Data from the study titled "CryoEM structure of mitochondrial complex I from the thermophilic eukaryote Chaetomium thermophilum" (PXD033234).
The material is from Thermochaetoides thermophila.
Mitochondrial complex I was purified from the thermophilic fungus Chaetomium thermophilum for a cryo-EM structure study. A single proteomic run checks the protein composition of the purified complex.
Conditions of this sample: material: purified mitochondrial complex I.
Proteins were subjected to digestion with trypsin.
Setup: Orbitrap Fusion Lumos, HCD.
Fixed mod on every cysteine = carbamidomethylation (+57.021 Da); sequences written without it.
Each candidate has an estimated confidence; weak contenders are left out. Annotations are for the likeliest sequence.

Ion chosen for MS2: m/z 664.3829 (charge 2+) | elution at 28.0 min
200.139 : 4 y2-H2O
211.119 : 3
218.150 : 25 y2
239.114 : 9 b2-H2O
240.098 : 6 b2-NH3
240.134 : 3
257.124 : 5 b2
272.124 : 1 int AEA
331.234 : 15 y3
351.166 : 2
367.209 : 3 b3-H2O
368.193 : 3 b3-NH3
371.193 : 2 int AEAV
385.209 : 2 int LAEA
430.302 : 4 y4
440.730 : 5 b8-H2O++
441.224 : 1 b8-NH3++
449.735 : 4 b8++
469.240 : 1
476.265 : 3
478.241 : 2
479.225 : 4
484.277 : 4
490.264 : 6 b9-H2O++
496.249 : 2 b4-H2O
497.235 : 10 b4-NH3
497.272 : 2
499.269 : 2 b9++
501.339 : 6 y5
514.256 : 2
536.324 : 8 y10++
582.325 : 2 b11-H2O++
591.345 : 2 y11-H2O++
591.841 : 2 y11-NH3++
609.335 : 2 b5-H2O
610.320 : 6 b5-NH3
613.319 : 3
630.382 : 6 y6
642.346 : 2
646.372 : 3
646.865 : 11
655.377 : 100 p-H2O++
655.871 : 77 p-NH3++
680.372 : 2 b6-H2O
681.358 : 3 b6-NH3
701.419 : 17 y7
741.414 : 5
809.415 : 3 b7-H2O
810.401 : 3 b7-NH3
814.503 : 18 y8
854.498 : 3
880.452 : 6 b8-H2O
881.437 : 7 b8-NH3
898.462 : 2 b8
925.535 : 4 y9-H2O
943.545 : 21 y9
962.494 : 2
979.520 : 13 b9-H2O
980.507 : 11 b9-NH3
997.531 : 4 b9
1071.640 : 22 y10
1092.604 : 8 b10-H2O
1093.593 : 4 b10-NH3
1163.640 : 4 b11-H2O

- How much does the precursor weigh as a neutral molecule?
  Applying (m/z − 1.00728) × 2 yields 1326.751 Da.

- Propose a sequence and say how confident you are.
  {"QQKELAEAVIAK": "confident"}

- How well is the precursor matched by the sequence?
  Since the calculated m/z is 664.3826, the error works out to +0.4 ppm.

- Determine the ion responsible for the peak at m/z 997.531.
  Identity of m/z 997.531: b9 - the first 9 residues (QQKELAEAV), charge 1+.